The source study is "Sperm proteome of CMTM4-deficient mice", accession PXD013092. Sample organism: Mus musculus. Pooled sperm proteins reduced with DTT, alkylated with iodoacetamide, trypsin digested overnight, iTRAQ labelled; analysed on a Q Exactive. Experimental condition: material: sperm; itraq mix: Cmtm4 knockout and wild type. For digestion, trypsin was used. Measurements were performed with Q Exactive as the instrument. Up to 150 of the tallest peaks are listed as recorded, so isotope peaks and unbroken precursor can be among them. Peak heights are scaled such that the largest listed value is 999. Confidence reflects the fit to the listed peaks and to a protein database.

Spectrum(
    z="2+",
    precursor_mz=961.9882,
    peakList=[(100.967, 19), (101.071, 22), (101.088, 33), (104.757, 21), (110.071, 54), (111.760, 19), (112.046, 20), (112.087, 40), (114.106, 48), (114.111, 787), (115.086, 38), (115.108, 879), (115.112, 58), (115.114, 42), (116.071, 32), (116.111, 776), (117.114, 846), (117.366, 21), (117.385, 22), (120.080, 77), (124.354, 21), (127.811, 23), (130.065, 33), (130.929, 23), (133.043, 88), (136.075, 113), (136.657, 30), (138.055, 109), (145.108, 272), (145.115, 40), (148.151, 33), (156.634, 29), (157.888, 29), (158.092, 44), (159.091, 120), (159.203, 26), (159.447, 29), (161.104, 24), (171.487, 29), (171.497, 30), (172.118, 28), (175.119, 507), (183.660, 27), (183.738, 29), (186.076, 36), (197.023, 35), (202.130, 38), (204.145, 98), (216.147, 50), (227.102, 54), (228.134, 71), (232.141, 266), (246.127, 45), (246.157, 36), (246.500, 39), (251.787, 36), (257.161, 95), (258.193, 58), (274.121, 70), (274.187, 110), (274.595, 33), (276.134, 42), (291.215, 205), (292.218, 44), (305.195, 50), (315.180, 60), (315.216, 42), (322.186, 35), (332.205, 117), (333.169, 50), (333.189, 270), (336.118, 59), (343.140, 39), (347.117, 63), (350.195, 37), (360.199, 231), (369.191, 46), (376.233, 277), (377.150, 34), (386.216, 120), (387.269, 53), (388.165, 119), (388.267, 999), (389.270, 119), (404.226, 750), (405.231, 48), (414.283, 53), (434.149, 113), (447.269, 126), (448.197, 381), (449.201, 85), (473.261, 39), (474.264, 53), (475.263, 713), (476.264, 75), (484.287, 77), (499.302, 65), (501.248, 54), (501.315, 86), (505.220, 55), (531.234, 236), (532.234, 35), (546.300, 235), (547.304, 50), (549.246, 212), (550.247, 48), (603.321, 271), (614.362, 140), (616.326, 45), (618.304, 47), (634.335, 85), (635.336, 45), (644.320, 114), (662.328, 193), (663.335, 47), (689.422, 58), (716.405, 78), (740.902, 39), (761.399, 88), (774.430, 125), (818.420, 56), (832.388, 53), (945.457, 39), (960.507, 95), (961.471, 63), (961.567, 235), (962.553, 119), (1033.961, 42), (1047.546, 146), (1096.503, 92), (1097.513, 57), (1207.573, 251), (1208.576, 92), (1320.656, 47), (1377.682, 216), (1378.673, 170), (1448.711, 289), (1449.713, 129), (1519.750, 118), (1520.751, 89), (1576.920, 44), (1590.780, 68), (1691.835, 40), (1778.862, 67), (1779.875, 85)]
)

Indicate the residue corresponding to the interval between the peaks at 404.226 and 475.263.
For a gap of 71.037, the match is alanine (A), with residue mass 71.037.

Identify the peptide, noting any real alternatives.
- (+144.10)-STAAAGLC(+57.02)SWC(+57.02)INIVR 99%

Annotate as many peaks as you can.
115.108 reporter ion, 117.114 reporter ion, 114.111 reporter ion, 116.111 reporter ion, 404.226 b3, 475.263 b4, 175.119 y1, 1448.711 y12, 376.233 a3, 145.108 cleaved tag, 603.321 b6, 333.189 b2, 232.141 b1, 1207.573 y9, 546.300 b5, 1377.682 y11, 1047.546 y8, 1449.713 y12 13C, 447.269 a4, 774.430 y6, 159.091 Imm-W, 386.216 b3-18, 388.165 internal C(+57.02)IN, 1519.750 y13, 434.149 internal C(+57.02)SW, 274.187 y2, 204.145 a1, 257.161 y2-17, 1208.576 y9 13C, 1520.751 y13 13C, 133.043 Imm-C(cam), 501.315 y4, 716.405 b7, 484.287 y4-17, 476.264 b4 13C, 228.134 internal IN, 274.121 internal LC(+57.02), 1590.780 y14, 347.117 internal WC(+57.02), 315.180 b2-18, 115.112 reporter ion, 501.248 internal C(+57.02)INI, 387.269 y3, 305.195 a2, 547.304 b5 13C, 405.231 b3 13C, 114.106 reporter ion, 1320.656 y10, 246.127 internal LC(+57.02)-28, 158.092 y1-17, 115.114 reporter ion, 112.087 Imm-R-17, 1691.835 y15, 945.457 b9-18

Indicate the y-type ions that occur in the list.
y1, y2, y3, y4, y6, y8, y9, y10, y11, y12, y13, y14 and y15.